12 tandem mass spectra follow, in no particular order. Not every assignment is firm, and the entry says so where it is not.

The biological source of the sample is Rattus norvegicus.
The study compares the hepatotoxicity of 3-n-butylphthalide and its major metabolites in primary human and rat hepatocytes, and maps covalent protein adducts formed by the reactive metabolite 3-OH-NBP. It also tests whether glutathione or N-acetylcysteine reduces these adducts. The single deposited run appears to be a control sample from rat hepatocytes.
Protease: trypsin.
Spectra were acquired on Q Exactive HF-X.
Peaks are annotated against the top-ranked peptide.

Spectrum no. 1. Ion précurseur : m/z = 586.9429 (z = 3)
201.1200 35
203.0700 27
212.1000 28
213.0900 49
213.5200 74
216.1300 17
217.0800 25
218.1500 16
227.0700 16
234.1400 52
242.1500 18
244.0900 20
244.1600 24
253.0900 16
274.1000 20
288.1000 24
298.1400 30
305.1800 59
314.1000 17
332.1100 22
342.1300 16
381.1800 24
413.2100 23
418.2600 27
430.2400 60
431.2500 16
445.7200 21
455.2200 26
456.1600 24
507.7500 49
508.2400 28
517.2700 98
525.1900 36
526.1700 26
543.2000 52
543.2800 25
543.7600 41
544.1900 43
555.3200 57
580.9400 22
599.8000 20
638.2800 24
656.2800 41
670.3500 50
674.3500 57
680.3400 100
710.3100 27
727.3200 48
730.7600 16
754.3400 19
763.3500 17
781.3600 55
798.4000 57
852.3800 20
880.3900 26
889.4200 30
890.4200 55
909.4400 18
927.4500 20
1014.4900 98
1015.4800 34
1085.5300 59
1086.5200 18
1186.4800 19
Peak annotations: 201.1200 [y4-NH3(2+)]; 212.1000 [b2-H2O]; 213.0900 [b2-NH3]; 216.1300 [y2-H2O]; 217.0800 [int(SE)]; 244.0900 [int(QD)]; 253.0900 [int(DH)]; 305.1800 [y3]; 314.1000 [int(EDS-H2O)]; 332.1100 [int(EDS)]; 342.1300 [b3-NH3]; 418.2600 [y4]; 455.2200 [y8-H2O(2+)]; 507.7500 [y9(2+)]; 543.2000 [b5-H2O]; 544.1900 [b5-NH3]; 555.3200 [y5]; 580.9400 [precursor-H2O(3+)]; 599.8000 [y11(2+)]; 656.2800 [b6-H2O]; 670.3500 [y6]; 727.3200 [b7-H2O]; 754.3400 [b14-H2O(2+)]; 763.3500 [b14(2+)]; 798.4000 [y7]; 909.4400 [y8-H2O]; 927.4500 [y8]; 1014.4900 [y9]; 1085.5300 [y10]; 1186.4800 [b11-H2O]
Candidate sequences: {"QTEDSLASEQDHLASK": "99%"}
Elemental formula: C71H115N21O31 | Error: +0.0 ppm | Species: Rattus norvegicus | Observed mass: 1757.807 Da

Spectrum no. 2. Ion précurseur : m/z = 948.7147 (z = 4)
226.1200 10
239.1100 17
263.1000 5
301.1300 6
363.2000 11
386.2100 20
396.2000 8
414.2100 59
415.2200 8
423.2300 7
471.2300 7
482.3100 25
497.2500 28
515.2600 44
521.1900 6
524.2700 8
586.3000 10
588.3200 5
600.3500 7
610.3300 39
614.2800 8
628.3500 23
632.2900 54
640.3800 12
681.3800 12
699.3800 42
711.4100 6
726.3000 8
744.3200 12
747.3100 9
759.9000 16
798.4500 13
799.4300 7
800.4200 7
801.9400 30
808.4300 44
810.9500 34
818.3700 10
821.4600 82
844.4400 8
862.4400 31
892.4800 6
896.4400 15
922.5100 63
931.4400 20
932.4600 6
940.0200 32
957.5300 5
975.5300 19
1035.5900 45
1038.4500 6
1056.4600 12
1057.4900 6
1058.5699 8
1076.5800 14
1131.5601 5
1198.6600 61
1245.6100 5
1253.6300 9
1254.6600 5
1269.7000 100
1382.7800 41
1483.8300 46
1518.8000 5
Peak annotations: 482.3100 [y4]; 640.3800 [y6]; 711.4100 [y7]; 726.3000 [b9-H2O]; 744.3200 [b9]; 759.9000 [y16(2+)]; 798.4500 [y8]; 799.4300 [y17-H2O(2+)]; 808.4300 [y17(2+)]; 1038.4500 [b12-H2O]; 1056.4600 [b12]; 1518.8000 [y16]
Candidate sequences: {"AETGAGEGAPSQPPTVEVASDPQPPPAPEASASASAPPLR": "60%", "other": "40%"}
Observed mass: 3790.830 Da

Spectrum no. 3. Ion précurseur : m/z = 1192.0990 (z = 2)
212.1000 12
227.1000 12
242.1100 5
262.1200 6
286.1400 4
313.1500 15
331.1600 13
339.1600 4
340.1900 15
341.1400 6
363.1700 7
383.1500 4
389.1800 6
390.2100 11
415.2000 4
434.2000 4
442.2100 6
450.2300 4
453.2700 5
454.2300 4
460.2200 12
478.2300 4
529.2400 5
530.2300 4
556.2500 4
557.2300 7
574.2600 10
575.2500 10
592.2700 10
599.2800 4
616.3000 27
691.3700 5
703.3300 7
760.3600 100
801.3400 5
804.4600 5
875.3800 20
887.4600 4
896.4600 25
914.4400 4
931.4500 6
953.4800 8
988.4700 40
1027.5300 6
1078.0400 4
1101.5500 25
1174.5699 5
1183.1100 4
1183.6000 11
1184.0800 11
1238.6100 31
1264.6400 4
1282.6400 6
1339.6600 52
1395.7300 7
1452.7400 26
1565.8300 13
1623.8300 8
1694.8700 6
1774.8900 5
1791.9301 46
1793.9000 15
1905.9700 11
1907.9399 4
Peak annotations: 212.1000 [b3-H2O]; 227.1000 [int(PE)]; 262.1200 [int(FN)]; 286.1400 [int(LDG)]; 313.1500 [b4-H2O]; 331.1600 [b4]; 390.2100 [y3]; 434.2000 [int(ATFN)]; 453.2700 [int(PELI)]; 454.2300 [int(NPEL)]; 460.2200 [b5-H2O]; 478.2300 [b5]; 574.2600 [b6-H2O]; 575.2500 [b6-NH3]; 592.2700 [b6]; 599.2800 [y5-NH3]; 616.3000 [y5]; 703.3300 [y6]; 760.3600 [y7]; 801.3400 [b8-NH3]; 875.3800 [y8]; 887.4600 [y16-H2O(2+)]; 896.4600 [y16(2+)]; 914.4400 [b9-NH3]; 931.4500 [b9]; 953.4800 [y17(2+)]; 988.4700 [y9]; 1101.5500 [y10]; 1183.1100 [precursor-H2O(2+)]; 1183.6000 [precursor-NH3(2+)]; 1238.6100 [y11]; 1264.6400 [b12-H2O]; 1282.6400 [b12]; 1339.6600 [y12]; 1395.7300 [b13]; 1452.7400 [y13]; 1565.8300 [y14]; 1623.8300 [b15]; 1694.8700 [y15]; 1774.8900 [y16-NH3]; 1791.9301 [y16]; 1905.9700 [y17]
Candidate sequences: {"ASATFNPELITHILDGSPENTR": "99%"}
Elemental formula: C103H163N29O36 | Error: +0.8 ppm | Species: Rattus norvegicus | Observed mass: 2382.183 Da

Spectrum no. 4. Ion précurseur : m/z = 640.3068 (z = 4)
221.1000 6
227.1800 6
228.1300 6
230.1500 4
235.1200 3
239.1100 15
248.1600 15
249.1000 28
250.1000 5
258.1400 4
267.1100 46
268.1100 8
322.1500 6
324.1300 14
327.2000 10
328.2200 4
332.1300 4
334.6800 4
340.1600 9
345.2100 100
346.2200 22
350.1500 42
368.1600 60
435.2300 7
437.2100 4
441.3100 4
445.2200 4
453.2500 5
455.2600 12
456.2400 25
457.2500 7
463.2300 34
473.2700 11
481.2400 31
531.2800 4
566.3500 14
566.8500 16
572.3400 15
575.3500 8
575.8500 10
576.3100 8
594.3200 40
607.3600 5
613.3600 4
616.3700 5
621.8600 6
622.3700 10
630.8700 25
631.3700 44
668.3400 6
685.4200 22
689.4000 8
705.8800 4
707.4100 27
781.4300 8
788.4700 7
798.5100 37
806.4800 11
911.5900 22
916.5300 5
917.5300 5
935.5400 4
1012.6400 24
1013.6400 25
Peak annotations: 235.1200 [b2]; 332.1300 [b6-H2O(2+)]; 334.6800 [y5(2+)]; 531.2800 [y4]; 668.3400 [y5]; 705.8800 [y12(2+)]; 781.4300 [y6]
Candidate sequences: {"HPEMADQAHMPFTNAVIHEVQR": "60%", "other": "40%"}
Observed mass: 2557.198 Da

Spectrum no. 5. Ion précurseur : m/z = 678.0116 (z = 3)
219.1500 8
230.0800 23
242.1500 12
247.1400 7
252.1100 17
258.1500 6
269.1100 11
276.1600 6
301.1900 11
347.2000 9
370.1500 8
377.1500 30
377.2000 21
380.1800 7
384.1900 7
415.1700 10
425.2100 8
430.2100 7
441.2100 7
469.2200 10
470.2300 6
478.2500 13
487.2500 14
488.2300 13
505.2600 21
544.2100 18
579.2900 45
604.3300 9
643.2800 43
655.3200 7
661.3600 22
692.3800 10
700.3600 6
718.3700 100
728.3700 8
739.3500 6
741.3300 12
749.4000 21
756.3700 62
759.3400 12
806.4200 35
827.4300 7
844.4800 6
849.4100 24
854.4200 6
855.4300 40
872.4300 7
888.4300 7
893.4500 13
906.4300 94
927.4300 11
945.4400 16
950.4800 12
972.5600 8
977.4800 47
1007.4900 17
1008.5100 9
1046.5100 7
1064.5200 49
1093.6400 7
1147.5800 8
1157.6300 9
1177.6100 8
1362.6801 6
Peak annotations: 252.1100 [b2]; 347.2000 [y3]; 415.1700 [b3]; 478.2500 [y4]; 544.2100 [b4]; 579.2900 [y5]; 643.2800 [b5]; 692.3800 [y6]; 718.3700 [b15-H2O(2+)]; 728.3700 [a6]; 739.3500 [b6-NH3]; 749.4000 [y7]; 756.3700 [b6]; 806.4200 [y8]; 855.4300 [b7]; 893.4500 [y9]; 950.4800 [y10]; 1007.4900 [y11]; 1008.5100 [b9-NH3]; 1046.5100 [y12-H2O]; 1064.5200 [y12]; 1177.6100 [y13]
Candidate sequences: {"NHYEVLVLGGGSGGITMATR": "99%"}
Elemental formula: C87H142N26O28S | Error: -3.8 ppm | Observed mass: 2031.013 Da

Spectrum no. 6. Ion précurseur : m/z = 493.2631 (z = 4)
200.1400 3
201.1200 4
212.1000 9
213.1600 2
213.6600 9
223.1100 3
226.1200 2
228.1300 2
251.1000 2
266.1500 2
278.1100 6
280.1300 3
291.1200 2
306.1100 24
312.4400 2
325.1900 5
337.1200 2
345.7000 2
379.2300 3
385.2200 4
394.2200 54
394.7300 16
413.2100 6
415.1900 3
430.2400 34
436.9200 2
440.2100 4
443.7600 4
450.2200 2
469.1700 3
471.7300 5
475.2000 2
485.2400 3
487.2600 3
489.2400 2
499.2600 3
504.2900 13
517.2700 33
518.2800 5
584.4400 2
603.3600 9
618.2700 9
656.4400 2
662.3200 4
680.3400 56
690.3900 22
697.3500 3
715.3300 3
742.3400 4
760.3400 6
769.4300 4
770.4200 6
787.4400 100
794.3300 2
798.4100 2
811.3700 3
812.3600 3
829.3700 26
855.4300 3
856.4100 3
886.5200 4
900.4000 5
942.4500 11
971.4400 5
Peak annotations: 212.1000 [b3-H2O]; 213.1600 [int(LV)]; 325.1900 [int(PNL)]; 345.7000 [y6(2+)]; 385.2200 [y7-H2O(2+)]; 394.2200 [y7(2+)]; 443.7600 [y8(2+)]; 485.2400 [int(PSVSN)]; 487.2600 [y4-NH3]; 499.2600 [b6-NH3]; 504.2900 [y4]; 603.3600 [y5]; 690.3900 [y6]; 742.3400 [b8-H2O]; 760.3400 [b8]; 769.4300 [y7-H2O]; 770.4200 [y7-NH3]; 787.4400 [y7]; 886.5200 [y8]; 971.4400 [b10]
Candidate sequences: {"AASGTKEDPNLVPSVSNKR": "90%"}
Elemental formula: C82H140N26O30 | Error: +0.2 ppm | Species: Rattus norvegicus | Observed mass: 1969.023 Da

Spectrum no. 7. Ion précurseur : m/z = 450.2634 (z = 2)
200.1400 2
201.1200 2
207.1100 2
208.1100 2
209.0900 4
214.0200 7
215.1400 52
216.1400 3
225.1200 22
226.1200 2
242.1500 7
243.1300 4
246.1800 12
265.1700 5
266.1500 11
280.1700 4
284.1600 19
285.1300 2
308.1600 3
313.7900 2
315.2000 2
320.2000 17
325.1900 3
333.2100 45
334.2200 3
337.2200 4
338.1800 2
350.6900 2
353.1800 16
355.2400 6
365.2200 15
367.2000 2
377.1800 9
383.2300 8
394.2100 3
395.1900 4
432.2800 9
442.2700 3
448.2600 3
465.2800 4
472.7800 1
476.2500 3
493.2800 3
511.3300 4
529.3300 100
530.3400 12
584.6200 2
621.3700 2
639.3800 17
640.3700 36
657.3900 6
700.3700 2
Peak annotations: 215.1400 [a2]; 225.1200 [b2-H2O]; 242.1500 [int(IQ)]; 243.1300 [b2]; 246.1800 [y2]; 265.1700 [y5(2+)]; 266.1500 [int(PVS-H2O)]; 284.1600 [int(PVS)]; 315.2000 [y3-H2O]; 333.2100 [y3]; 353.1800 [b3-H2O]; 383.2300 [int(PVSV)]; 432.2800 [y4]; 529.3300 [y5]; 639.3800 [y6-H2O]; 640.3700 [y6-NH3]; 657.3900 [y6]
Candidate sequences: {"EIQPVSVK": "98%"}
Elemental formula: C40H70N10O13 | Error: -0.2 ppm | Observed mass: 898.512 Da

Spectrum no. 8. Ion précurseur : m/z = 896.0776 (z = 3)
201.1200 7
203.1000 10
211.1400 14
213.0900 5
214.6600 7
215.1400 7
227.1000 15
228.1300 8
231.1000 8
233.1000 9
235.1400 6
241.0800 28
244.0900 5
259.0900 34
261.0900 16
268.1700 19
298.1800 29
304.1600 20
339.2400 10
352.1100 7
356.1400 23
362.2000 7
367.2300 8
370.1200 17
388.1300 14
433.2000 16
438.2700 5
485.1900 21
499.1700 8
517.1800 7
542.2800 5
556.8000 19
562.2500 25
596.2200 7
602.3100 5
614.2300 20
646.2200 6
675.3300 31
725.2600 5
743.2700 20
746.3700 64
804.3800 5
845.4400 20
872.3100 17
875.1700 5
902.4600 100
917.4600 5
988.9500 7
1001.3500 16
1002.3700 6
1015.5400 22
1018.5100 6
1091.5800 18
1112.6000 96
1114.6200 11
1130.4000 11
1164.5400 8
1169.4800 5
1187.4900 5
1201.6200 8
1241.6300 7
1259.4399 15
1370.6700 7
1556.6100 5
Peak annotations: 203.1000 [b2]; 215.1400 [int(TI)]; 227.1000 [int(PE)]; 241.0800 [int(EE-H2O)]; 259.0900 [int(EE)]; 298.1800 [b3-H2O]; 304.1600 [y2]; 433.2000 [y3]; 438.2700 [int(PIGVA)]; 485.1900 [int(PEEE)]; 517.1800 [int(EEEE)]; 542.2800 [b5]; 556.8000 [y10(2+)]; 562.2500 [y4]; 614.2300 [int(PEEEE)]; 675.3300 [y5]; 743.2700 [int(PEEEEE)]; 746.3700 [y6]; 845.4400 [y7]; 902.4600 [y8]; 1015.5400 [y9]; 1112.6000 [y10]; 1169.4800 [b10-H2O]; 1187.4900 [b10]; 1241.6300 [y11]; 1370.6700 [y12]; 1556.6100 [b13-H2O]
Candidate sequences: {"TTIPEEEEEEEEEPIGVAIEEER": "99%"}
Elemental formula: C112H176N26O50 | Error: +3.0 ppm | Species: Rattus norvegicus | Observed mass: 2685.211 Da

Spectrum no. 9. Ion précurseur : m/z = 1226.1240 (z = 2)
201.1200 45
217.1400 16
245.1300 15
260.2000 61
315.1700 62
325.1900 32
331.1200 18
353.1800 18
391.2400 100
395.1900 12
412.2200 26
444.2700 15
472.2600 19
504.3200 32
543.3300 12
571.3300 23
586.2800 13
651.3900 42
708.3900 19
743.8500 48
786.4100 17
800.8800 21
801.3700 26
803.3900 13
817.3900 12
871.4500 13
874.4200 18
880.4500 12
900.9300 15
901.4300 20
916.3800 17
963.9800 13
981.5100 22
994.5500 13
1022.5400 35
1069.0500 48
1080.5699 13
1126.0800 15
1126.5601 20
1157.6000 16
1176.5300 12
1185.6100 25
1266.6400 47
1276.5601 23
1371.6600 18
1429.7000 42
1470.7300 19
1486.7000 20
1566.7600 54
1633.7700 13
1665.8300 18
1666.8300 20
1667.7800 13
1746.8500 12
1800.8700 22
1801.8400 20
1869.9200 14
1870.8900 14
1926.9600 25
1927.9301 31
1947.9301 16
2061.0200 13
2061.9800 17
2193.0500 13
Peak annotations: 201.1200 [b2]; 245.1300 [int(IM)]; 260.2000 [y2]; 315.1700 [b3]; 325.1900 [int(INP)]; 391.2400 [y3]; 395.1900 [b4-NH3]; 412.2200 [b4]; 504.3200 [y4]; 651.3900 [y5]; 786.4100 [b8]; 880.4500 [y7]; 900.9300 [b17(2+)]; 901.4300 [b17(2+) M+1]; 963.9800 [y17(2+)]; 981.5100 [y8]; 994.5500 [a10]; 1022.5400 [b10]; 1069.0500 [y19(2+)]; 1080.5699 [y9]; 1126.0800 [y20(2+)]; 1185.6100 [b11]; 1266.6400 [y11]; 1371.6600 [b13]; 1429.7000 [y12]; 1470.7300 [b14]; 1566.7600 [y13]; 1665.8300 [y14]; 1666.8300 [y14 M+1]; 1800.8700 [b17]; 1869.9200 [y16]; 1926.9600 [y17]; 1947.9301 [b18]; 2061.0200 [b19]
Candidate sequences: {"SINPLGGFVHYGEVTNDFIMLK": "99%"}
Elemental formula: C113H171N27O32S | Error: +1.2 ppm | Species: Rattus norvegicus | Observed mass: 2450.233 Da

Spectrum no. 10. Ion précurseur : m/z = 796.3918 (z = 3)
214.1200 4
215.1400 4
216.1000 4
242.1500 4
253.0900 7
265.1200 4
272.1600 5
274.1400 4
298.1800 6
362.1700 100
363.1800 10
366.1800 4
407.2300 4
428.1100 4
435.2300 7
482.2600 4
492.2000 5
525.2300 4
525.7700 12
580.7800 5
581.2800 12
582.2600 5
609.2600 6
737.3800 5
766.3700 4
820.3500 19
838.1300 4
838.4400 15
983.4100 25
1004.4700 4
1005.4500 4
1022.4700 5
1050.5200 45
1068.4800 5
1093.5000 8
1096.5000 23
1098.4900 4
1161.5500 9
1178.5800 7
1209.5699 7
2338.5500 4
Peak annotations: 242.1500 [int(IQ)]; 435.2300 [y3]; 525.7700 [y9(2+)]; 580.7800 [y10-H2O(2+)]; 581.2800 [y10-NH3(2+)]; 737.3800 [y6]; 766.3700 [b14-H2O(2+)]; 820.3500 [b8]; 838.4400 [y7]; 983.4100 [b9]; 1050.5200 [y9]; 1096.5000 [b10]; 1098.4900 [b20-NH3(2+)]; 1161.5500 [y10-NH3]; 1178.5800 [y10]; 1209.5699 [b11]
Candidate sequences: {"KGGETSEMYLIQPDTSSKPYR": "90%"}
Elemental formula: C103H163N27O36S | Error: +2.6 ppm | Species: Rattus norvegicus | Observed mass: 2386.154 Da

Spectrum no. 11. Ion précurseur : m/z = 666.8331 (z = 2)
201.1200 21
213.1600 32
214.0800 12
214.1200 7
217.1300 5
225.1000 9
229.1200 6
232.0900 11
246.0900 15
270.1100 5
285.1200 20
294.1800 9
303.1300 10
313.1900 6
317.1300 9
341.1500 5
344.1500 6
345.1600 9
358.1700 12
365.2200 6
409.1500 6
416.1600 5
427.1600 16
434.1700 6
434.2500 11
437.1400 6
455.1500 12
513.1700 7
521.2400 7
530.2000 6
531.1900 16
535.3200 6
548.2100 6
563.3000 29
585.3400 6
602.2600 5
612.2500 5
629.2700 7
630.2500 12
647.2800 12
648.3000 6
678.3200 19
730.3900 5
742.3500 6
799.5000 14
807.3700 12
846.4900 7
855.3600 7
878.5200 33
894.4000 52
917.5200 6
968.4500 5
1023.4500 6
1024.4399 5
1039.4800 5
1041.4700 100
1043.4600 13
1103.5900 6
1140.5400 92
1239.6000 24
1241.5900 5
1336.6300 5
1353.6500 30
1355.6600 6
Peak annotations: 294.1800 [y2]; 365.2200 [y3]; 437.1400 [b4-H2O]; 455.1500 [b4]; 535.3200 [y5]; 855.3600 [b8]; 878.5200 [y8]; 968.4500 [b9]; 1039.4800 [b10]
Candidate sequences: {"DDSHPFVGLAFK": "90%"}
Elemental formula: C62H89N15O18 | Error: +0.5 ppm | Species: Rattus norvegicus | Observed mass: 1331.652 Da

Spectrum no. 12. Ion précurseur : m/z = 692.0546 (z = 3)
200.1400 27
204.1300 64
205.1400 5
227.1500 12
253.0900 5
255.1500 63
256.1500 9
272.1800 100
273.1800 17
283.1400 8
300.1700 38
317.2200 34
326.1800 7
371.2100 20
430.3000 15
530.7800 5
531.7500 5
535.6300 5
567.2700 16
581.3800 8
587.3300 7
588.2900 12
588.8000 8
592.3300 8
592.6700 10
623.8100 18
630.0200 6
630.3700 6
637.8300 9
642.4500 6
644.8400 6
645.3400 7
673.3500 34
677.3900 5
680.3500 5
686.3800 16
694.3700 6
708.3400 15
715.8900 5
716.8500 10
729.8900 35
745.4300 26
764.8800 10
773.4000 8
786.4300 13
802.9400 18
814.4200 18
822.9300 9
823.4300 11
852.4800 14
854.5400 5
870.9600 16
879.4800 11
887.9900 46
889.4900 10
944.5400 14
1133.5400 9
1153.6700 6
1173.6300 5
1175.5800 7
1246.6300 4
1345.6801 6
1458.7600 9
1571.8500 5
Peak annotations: 272.1800 [a2]; 300.1700 [b2]; 317.2200 [y3]; 371.2100 [b3]; 430.3000 [y4]; 592.3300 [y16(3+)]; 592.6700 [y16(3+) M+1]; 642.4500 [y6]; 686.3800 [precursor-NH3(3+)]; 708.3400 [b12-NH3(2+)]; 716.8500 [b12(2+)]; 745.4300 [y13(2+)]; 764.8800 [b13-NH3(2+)]; 773.4000 [b13(2+)]; 802.9400 [y14(2+)]; 814.4200 [b14-NH3(2+)]; 822.9300 [b14(2+)]; 823.4300 [b14(2+) M+1]; 852.4800 [y15(2+)]; 854.5400 [y8]; 870.9600 [b15-NH3(2+)]; 879.4800 [b15(2+)]; 887.9900 [y16(2+)]; 944.5400 [y17(2+)]
Candidate sequences: {"WLAVDHENVRPDIVLLGK": "99%"}
Elemental formula: C95H152N26O26 | Error: +2.3 ppm | Species: Rattus norvegicus | Observed mass: 2073.142 Da